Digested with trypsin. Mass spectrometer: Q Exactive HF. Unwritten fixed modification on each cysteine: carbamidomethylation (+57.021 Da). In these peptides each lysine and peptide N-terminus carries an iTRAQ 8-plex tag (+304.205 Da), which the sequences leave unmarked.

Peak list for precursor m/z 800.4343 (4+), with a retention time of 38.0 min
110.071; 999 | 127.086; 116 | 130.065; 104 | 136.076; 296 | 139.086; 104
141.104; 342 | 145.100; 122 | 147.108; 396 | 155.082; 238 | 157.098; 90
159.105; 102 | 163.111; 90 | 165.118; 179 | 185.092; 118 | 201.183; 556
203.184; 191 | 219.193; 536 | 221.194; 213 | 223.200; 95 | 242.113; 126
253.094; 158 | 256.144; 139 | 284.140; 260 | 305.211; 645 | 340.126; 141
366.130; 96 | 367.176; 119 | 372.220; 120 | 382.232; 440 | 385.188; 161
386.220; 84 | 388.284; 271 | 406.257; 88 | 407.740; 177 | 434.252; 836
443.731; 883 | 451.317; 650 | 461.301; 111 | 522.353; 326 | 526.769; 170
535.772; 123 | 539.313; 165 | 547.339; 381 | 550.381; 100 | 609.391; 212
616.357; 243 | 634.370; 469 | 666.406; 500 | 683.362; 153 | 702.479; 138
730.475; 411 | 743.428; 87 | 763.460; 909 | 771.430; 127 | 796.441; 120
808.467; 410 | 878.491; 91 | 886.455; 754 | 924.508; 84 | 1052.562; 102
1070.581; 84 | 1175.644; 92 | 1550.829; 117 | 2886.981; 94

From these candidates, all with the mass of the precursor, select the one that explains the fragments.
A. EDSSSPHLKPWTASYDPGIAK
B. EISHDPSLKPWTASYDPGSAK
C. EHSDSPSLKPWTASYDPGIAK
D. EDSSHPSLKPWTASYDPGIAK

Selected: B, EISHDPSLKPWTASYDPGSAK.

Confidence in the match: 0.99
Ions assigned: y1+ at 451.317 | y2+ at 522.353 | y3+ at 609.391 | y4+ at 666.406 | y5+ at 763.460 | y5++ at 382.232 | y6+ at 878.491 | b1+ at 434.252 | b2+ at 547.339 | b3+ at 634.370 | b4+ at 771.430 | b4++ at 386.220 | b5+ at 886.455 | b5++ at 443.731 | b7++ at 535.772 | b9++ at 808.467 | b9+++ at 539.313 | b3-H2O+ at 616.357 | b7-H2O++ at 526.769 | b14-H2O++ at 1070.581 | a1+ at 406.257 | internal PG-CO at 127.086 | internal PG at 155.082 | internal PS-CO at 157.098 | internal PS at 185.092 | internal PGS at 242.113 | internal HD at 253.094 | internal PW-CO at 256.144 | internal PW at 284.140 | internal SHD at 340.126 | internal SYD at 366.130 | internal PWT-H2O at 367.176 | internal PWT at 385.188 | internal PSLK at 730.475 | immonium H at 110.071 | immonium Y at 136.076 | intact tag at 305.211